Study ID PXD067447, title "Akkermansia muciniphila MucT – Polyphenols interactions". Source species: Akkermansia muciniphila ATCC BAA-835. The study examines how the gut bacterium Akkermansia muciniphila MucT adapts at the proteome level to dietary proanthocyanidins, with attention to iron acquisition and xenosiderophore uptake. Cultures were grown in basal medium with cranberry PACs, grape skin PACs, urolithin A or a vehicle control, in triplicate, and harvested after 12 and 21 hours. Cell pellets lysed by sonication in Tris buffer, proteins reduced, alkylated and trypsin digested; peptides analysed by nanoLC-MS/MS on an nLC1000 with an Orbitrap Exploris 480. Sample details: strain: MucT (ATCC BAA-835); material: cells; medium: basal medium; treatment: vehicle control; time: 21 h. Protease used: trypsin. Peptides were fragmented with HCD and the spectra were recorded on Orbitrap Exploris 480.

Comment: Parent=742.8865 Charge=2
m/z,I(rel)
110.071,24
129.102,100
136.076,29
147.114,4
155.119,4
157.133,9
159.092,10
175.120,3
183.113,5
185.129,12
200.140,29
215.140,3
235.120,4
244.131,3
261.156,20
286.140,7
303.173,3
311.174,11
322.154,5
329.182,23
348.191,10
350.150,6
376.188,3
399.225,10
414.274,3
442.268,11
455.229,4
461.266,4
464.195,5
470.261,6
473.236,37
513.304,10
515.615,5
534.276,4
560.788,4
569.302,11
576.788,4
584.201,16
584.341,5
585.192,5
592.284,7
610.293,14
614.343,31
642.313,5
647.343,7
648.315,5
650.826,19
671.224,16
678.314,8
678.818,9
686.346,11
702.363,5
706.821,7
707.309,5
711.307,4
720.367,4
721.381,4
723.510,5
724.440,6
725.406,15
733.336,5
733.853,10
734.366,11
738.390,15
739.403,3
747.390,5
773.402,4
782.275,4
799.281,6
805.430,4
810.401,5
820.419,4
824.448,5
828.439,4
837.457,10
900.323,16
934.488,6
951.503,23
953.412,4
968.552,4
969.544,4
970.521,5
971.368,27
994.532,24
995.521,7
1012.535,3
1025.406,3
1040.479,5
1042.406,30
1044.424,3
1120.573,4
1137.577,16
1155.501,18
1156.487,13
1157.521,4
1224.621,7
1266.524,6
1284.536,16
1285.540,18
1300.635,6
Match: LAYWNVKHPDNK
Assignment confidence: 0.99
PTMs: none; Molecular formula: C69H101N19O18; Monoisotopic mass: 1483.7572 Da; Precursor mass error: +0.8 ppm; Share of listed intensity explained: 48%; Source protein: Enterotoxin (Amuc_0216, B2UMB0); Protein positions: 523-534; Precursor neutral mass: 1483.758 Da; Stretches of unproven order: none
Fragment annotation:
147.11 → y1
261.16 → y2
376.19 → y3
473.24 → y4
610.29 → y5
738.39 → y6
837.46 → y7
951.50 → y8
1137.58 → y9
569.30 → y9(2+)
1300.64 → y10
650.83 → y10(2+)
686.35 → y11(2+)
185.13 → b2
348.19 → b3
534.28 → b4
648.32 → b5
747.39 → b6
1012.54 → b8
1224.62 → b10
129.10 → y1-H2O
244.13 → y2-NH3
455.23 → y4-H2O
592.28 → y5-H2O
720.37 → y6-H2O
820.42 → y7-NH3
934.49 → y8-NH3
1120.57 → y9-NH3
560.79 → y9-NH3(2+)
642.31 → y10-NH3(2+)
994.53 → b8-H2O
995.52 → b8-NH3
157.13 → a2
734.37 → parent-NH3(2+)
464.20 → YWN internal
110.07 → immonium H
136.08 → immonium Y
159.09 → immonium W